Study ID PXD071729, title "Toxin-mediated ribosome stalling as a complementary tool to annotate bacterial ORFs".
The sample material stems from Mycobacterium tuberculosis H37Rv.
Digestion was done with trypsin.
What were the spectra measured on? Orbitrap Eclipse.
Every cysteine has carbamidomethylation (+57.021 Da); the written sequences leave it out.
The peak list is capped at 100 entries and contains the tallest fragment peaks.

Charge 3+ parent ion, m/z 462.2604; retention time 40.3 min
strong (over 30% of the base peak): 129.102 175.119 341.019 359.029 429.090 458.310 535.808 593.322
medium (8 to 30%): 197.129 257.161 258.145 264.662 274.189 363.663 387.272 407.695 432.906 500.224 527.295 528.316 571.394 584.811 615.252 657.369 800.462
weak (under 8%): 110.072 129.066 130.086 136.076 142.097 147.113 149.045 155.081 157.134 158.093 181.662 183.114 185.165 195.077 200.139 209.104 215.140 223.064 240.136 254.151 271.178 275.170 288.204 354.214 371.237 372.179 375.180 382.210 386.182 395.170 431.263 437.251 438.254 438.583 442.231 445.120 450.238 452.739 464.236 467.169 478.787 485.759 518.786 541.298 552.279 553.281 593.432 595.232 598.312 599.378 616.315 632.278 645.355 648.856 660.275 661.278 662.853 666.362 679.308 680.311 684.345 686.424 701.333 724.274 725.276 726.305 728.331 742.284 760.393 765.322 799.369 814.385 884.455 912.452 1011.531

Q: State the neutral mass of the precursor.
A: Neutral mass = 3 × (m/z − 1.00728) = 1383.759 Da.

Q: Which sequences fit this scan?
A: AKDNRNDLAIVR - confident

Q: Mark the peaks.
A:
175.119: y1+
274.189: y2+
387.272: y3+
458.310: y4+
571.394: y5+
686.424: y6+
800.462: y7+
478.787: y8++
535.808: y9++
593.322: y10++
657.369: y11++
438.583: y11+++
200.139: b2+
814.385: b7+
407.695: b7++
464.236: b8++
158.093: y1-NH3+
257.161: y2-NH3+
527.295: y9-NH3++
584.811: y10-NH3++
648.856: y11-NH3++
183.114: b2-NH3+
386.182: int. DNR
500.224: int. DNRN